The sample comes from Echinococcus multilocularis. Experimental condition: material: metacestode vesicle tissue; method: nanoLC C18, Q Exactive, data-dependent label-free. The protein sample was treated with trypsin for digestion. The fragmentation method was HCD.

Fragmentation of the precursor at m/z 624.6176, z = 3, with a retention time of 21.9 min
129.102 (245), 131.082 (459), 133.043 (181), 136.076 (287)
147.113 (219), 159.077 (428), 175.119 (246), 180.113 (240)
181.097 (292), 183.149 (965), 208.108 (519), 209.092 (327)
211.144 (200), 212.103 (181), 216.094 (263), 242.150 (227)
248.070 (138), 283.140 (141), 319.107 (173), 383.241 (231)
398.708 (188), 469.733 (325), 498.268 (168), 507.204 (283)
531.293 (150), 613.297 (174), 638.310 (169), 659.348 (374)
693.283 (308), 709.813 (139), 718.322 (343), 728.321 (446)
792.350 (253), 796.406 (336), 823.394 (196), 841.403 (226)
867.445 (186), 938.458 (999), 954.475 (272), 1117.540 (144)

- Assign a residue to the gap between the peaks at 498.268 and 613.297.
  The distance between the peaks is 115.029, which fits the residue mass of aspartate (D), 115.027.

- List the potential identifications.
  SALQSC(+57.02)SAEPLDDDHVK
Certainty: very high, 99%
Could also be: -

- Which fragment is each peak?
  y1-H2O 129.102
a2 131.082
imm(C(cam)) 133.043
y1 147.113
b2 159.077
C(+57.02)SA internal 319.107
y3 383.241
y8^2+ 469.733
y4 498.268
y5 613.297
PLDDDH internal 693.283
y6 728.321
y7-H2O 823.394
y7 841.403
y8 938.458

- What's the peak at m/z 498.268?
  Peak at m/z 498.268, assigned y4: the last 4 residues (DHVK), charge 1+.